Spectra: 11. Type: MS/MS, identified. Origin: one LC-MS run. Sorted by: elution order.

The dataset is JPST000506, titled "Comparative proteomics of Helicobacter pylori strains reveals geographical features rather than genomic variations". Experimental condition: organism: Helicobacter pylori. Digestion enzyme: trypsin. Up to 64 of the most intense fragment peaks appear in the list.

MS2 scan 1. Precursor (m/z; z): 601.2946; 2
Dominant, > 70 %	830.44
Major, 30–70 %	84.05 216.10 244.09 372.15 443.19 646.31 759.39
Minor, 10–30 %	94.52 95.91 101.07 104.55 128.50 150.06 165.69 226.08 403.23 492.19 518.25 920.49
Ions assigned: y4+ 403.23; y5+ +D 518.25; y6+ +Q 646.31; y7+ +L 759.39; y8+ +A 830.44; b2+ +NE 244.09; b3+ +Q 372.15; b4+ +A 443.19; b2-H2O+ 226.08; a2+ 216.10; E-H2O immonium 84.05; Q immonium 101.07
Peptide: NEQALQDANAK, probability 0.99
From protein: C4-type zinc ribbon domain-containing protein (HGK51_04675, A0ABD7CCL2) | Protein's organism: Helicobacter pylori

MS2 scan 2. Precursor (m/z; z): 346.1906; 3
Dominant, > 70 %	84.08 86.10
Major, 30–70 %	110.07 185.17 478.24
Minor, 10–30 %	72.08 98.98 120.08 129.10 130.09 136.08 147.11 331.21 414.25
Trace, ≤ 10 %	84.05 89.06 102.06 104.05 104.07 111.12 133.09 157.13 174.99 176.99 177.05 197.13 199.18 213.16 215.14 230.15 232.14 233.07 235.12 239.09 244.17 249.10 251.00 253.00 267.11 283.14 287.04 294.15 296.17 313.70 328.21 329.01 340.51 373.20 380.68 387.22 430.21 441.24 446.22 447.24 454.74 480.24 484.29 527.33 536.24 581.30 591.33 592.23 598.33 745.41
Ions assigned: y1+ +K 147.11; y4+ +HSL 484.29; y5+ +N 598.33; y6+ +F 745.41; y6++ 373.20; y7++ +Y 454.74; y1-H2O+ 129.10; y1-NH3+ 130.09; y5-NH3+ 581.30; y7-NH3++ 446.22; b4-NH3+ 536.24; b6-NH3++ 380.68; p-NH3+++ 340.51; K-NH3 immonium 84.08; L/I immonium 86.10; H immonium 110.07; F immonium 120.08; Y immonium 136.08
Peptide: KYFNHSLK, probability 0.95
From protein: Methionine--tRNA ligase (metG, P56127) | Protein's organism: Helicobacter pylori

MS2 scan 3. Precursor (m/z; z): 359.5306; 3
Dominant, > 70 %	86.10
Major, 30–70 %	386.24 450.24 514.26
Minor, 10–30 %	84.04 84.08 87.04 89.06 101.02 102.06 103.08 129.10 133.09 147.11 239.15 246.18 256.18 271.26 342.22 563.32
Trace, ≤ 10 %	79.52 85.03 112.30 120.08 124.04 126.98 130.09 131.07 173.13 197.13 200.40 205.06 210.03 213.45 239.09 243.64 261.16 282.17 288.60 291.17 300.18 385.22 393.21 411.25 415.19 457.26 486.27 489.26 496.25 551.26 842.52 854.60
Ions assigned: y1+ +K 147.11; y2+ +V 246.18; y3+ +M(+15.99) 393.21; y4+ +G 450.24; y5+ +L 563.32; y5++ 282.17; y8++ +REE 489.26; b2+ +VR 256.18; b3+ +E 385.22; b4+ +E 514.26; y1-H2O+ 129.10; y1-NH3+ 130.09; y4-CH4SO+ 386.24; y8-CH4SO++ 457.26; b2-NH3+ 239.15; b2-NH3++ 120.08; b4-H2O+ 496.25; a4+ 486.27; int. GM(+15.99) 205.06; int. REE 415.19; E-H2O immonium 84.04; K-NH3 immonium 84.08; L/I immonium 86.10; E immonium 102.06
Peptide: VREELGM(+15.99)VK, probability 0.99
From protein: LPP20 lipoprotein (lpp20, P0A0V0) | Protein's organism: Helicobacter pylori

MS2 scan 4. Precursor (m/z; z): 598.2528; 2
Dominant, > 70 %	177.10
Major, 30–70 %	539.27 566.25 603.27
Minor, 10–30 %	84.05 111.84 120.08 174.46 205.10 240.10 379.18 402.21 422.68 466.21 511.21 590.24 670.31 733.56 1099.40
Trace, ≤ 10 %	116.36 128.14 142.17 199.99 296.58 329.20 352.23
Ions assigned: y3+ +M(+15.99)GR 379.18; y4+ +S 466.21; y5+ +H 603.27; b2+ +GF 205.10; y4-CH4SO+ 402.21; y5-CH4SO+ 539.27; y6-CH4SO+ 670.31; y7-H2O++ 422.68; a2+ 177.10; p-CH4SO++ 566.25; E-H2O immonium 84.05; F immonium 120.08
Peptide: GFEQMHSM(+15.99)GR, probability 0.90

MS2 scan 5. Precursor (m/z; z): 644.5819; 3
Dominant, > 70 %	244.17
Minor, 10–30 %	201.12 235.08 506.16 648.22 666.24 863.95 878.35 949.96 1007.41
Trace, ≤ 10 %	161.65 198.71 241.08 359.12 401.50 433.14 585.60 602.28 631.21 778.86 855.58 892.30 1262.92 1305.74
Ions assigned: y2+ +PK 244.17; y5+ +QDD 602.28; y7+ +EM(+15.99) 878.35; y8+ +E 1007.41; b2+ +M(+15.99)S 235.08; b6+ 666.24; b4-H2O+ 433.14; b6-H2O+ 648.22; int. QDD 359.12; int. M(+15.99)QDD 506.16
Peptide: M(+15.99)SESQSMQEEM(+15.99)QDDPK, probability 0.90

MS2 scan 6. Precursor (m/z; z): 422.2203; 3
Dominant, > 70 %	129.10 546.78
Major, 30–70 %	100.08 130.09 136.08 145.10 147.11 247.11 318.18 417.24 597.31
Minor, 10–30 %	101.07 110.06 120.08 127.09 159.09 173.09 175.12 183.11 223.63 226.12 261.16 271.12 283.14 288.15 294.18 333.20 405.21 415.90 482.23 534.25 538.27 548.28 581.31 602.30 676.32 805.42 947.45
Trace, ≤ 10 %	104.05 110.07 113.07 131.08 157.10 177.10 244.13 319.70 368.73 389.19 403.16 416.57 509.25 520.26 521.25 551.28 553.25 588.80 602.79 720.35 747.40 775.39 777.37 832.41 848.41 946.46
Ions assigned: y1+ +K 147.11; y2+ +N 261.16; y2++ 131.08; y3+ +G 318.18; y4+ +V 417.24; y7+ +PYQ 805.42; y9++ +MR 546.78; y10++ +T 597.31; b2+ +AT 173.09; b6+ 720.35; b7+ +Q 848.41; y1-H2O+ 129.10; y1-NH3+ 130.09; y2-NH3+ 244.13; y9-NH3++ 538.27; y10-NH3++ 588.80; a2+ 145.10; int. VG 157.10; int. MR 288.15; Q immonium 101.07; M immonium 104.05; Y immonium 136.08
Peptide: ATMRPYQVGNK, probability 0.99
From protein: Probable endolytic peptidoglycan transglycosylase RlpA (rlpA, A0A6F8EW92) | Protein's organism: Helicobacter pylori

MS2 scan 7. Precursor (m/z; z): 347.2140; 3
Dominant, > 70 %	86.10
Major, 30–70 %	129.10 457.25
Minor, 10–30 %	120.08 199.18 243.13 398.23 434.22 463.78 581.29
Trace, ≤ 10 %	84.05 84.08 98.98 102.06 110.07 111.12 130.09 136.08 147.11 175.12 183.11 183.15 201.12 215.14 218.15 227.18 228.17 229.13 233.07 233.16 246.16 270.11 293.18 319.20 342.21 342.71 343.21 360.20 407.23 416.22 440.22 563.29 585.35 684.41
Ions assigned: y1+ +R 175.12; y2+ +A 246.16; y3+ +N 360.20; y4+ +P 457.25; y4++ 229.13; y5+ +K 585.35; y5++ 293.18; y6+ +V 684.41; y6++ 342.71; y7++ +E 407.23; y8++ +L 463.78; b2+ +IL 227.18; y4-NH3+ 440.22; y7-H2O++ 398.23; a2+ 199.18; int. LE-CO 215.14; int. VK 228.17; int. LE 243.13; int. LEV 342.21; E-H2O immonium 84.05; K-NH3 immonium 84.08; L/I immonium 86.10; E immonium 102.06
Peptide: ILEVKPNAR, probability 0.99

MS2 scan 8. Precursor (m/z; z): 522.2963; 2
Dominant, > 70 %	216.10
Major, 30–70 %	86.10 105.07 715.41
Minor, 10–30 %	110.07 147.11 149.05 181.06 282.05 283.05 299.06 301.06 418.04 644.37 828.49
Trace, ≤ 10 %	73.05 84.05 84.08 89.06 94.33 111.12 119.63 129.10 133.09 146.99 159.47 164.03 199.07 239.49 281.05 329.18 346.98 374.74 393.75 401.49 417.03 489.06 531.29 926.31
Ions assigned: y1+ +K 147.11; y5+ 531.29; y6+ +L 644.37; y7+ +A 715.41; y8+ +I 828.49; b2+ +SQ 216.10; b3+ +I 329.18; y1-H2O+ 129.10; b2-NH3+ 199.07; Q-NH3 immonium 84.05; K-NH3 immonium 84.08; L/I immonium 86.10
Peptide: SQIALNAQAK, probability 0.99

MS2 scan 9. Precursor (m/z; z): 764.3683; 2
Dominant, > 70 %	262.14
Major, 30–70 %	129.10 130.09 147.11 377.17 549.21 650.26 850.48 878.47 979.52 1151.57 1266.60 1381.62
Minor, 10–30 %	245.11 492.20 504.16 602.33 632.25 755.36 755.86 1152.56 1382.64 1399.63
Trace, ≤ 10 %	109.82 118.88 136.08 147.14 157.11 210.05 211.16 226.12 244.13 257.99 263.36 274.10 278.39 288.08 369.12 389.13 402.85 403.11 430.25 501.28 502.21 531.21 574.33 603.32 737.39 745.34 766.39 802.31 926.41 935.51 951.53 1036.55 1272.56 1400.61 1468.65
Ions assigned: y1+ +K 147.11; y2+ +D 262.14; y3+ +D 377.17; y4+ +D 492.20; y5+ +G 549.21; y6+ +T 650.26; y8+ +YI 926.41; y12+ 1272.56; b4+ 430.25; b5+ +A 501.28; b6+ +T 602.33; b8+ +YI 878.47; b9+ +T 979.52; b10+ +G 1036.55; b11+ +D 1151.57; b12+ +D 1266.60; b13+ +D 1381.62; y1-H2O+ 129.10; y1-NH3+ 130.09; y2-H2O+ 244.13; y2-NH3+ 245.11; y5-H2O+ 531.21; y6-H2O+ 632.25; y7-H2O+ 745.34; a6+ 574.33; a8+ 850.48; p-H2O++ 755.36; p-NH3++ 755.86; int. GDD 288.08; int. TGDD 389.13; int. GDDD 403.11; Y immonium 136.08
Peptide: RVSSATYITGDDDK, probability 0.99

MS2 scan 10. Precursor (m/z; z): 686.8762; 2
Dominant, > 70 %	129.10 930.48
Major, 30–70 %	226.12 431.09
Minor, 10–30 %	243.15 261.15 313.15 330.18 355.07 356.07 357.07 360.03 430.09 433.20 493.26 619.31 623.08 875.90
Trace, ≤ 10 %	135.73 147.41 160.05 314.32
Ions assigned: y2+ +NK 261.15; y4+ +GD 433.20; y6+ +SV 619.31; y9+ +PTI 930.48; y1-H2O+ 129.10; y2-H2O+ 243.15; int. SNK 330.18
Peptide: LSNKPTISVGDNK, probability 0.90

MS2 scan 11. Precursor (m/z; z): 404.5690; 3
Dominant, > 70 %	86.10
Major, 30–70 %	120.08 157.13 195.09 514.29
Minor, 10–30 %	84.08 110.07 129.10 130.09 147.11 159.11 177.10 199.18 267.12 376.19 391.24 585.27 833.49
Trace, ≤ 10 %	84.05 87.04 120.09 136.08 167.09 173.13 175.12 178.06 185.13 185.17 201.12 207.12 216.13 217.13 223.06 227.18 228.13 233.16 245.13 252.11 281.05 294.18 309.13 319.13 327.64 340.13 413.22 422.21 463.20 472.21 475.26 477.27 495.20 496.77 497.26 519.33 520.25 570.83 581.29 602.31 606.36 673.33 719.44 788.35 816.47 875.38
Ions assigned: y1+ +K 147.11; y2+ +F 294.18; y3+ +P 391.24; y4+ +K 519.33; y5+ +S 606.36; y6+ +I 719.44; y7+ +N 833.49; y9++ +GH 514.29; y10++ +I 570.83; b2+ +AI 185.13; y1-H2O+ 129.10; y1-NH3+ 130.09; y7-NH3+ 816.47; a2+ 157.13; int. GH-CO 167.09; int. IS-CO 173.13; int. GH 195.09; int. IS 201.12; int. SK 216.13; int. PF-CO 217.13; int. NI 228.13; int. PF 245.13; int. HN 252.11; int. GHN 309.13; int. IGHN 422.21; K-NH3 immonium 84.08; L/I immonium 86.10; H immonium 110.07; F immonium 120.08
Peptide: AIGHNISKPFK, probability 0.99
From protein: Aspartate--tRNA(Asp/Asn) ligase (aspS, A0ABD7CCE3) | Protein's organism: Helicobacter pylori